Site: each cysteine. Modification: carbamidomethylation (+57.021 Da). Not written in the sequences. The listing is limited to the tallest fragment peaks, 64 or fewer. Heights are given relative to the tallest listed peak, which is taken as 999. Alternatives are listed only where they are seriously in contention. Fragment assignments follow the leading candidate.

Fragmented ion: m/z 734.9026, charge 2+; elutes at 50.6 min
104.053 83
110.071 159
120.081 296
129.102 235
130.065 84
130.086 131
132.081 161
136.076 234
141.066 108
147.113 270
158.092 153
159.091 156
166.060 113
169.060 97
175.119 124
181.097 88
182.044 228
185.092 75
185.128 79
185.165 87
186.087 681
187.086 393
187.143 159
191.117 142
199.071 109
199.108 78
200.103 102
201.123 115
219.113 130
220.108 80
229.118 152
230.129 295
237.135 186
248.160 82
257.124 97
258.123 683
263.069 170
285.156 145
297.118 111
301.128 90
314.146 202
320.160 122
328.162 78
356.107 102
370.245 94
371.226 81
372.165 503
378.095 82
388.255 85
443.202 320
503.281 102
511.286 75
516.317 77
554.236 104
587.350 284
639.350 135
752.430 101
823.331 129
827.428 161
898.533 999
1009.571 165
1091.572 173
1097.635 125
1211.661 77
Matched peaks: {"147.113": "y1", "388.255": "y3", "516.317": "y4", "587.350": "y5", "898.533": "y8", "1097.635": "y10", "1211.661": "y11", "258.123": "b2", "372.165": "b3", "443.202": "b4", "129.102": "y1-H2O", "130.086": "y1-NH3", "370.245": "y3-H2O", "371.226": "y3-NH3", "1009.571": "y9-NH3", "554.236": "b5-NH3", "230.129": "a2", "314.146": "internal NAQ", "328.162": "internal AQQ", "511.286": "internal PTIAQ", "159.091": "immonium W"}
Plausible peptides: {"AWNAQPTIAQQIK": "secure, 99%"}
PTMs: none | Error: +4.9 ppm | Intensity explained: 44% | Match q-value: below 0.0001 | Protein: Malic enzyme (PANT1444_LOCUS12195, A0A7S0HS31) | Species: Phaeocystis antarctica | Neutral mass: 1467.791 Da | Residues whose order the peaks leave open: A1-W2, P6-I8, Q11-I12

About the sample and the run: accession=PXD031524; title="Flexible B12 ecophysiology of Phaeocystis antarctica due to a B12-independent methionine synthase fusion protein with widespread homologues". The material is from Phaeocystis antarctica. Proteolysis: trypsin. MS/MS acquired on Q Exactive.